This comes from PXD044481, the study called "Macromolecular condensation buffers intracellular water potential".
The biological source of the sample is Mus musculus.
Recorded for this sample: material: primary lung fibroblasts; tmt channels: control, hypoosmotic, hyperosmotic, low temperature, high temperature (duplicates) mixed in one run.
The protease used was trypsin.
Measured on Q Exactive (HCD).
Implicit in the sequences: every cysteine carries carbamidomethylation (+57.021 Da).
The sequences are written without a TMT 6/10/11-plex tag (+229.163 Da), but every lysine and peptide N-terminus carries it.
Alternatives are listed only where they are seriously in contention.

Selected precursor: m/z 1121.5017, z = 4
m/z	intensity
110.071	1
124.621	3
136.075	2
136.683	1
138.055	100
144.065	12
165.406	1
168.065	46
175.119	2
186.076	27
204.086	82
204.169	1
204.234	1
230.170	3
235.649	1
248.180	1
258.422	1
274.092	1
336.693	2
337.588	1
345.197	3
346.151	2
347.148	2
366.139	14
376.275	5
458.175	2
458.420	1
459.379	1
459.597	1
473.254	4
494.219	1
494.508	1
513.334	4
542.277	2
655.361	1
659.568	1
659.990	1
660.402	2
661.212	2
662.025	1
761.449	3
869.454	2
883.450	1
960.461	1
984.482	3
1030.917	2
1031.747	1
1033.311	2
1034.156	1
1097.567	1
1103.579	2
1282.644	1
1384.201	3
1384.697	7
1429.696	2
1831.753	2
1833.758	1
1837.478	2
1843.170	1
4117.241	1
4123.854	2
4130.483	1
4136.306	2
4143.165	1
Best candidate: none found